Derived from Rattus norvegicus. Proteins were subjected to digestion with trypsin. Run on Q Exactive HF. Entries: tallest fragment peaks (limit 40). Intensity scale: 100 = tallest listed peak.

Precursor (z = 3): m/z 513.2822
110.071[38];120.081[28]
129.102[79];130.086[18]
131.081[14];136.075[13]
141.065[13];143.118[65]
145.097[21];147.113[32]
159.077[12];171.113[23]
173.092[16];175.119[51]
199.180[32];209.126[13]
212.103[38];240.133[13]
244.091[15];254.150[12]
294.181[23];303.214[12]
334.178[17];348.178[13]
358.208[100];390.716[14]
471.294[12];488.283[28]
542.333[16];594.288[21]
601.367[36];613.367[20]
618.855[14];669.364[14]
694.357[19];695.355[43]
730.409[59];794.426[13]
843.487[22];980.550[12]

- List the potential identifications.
  - ATEKQHIELALER | near certain

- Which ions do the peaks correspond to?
  110.071 -> H immonium, 145.097 -> a2, 173.092 -> b2, 175.119 -> y1, 209.126 -> y3^2+, 348.178 -> b6^2+, 488.283 -> y4, 601.367 -> y5, 618.855 -> y10^2+, 730.409 -> y6, 843.487 -> y7, 980.550 -> y8

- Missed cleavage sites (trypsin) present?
  1, located after K4.

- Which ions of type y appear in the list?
  y1, y3, y4, y5, y6, y7, y8 and y10.

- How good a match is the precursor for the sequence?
  The m/z should be 513.2826 in theory, so the error is -0.8 ppm.

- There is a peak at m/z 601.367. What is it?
  m/z 601.367 is due to y5, that is, the last 5 residues (LALER), charge 1+.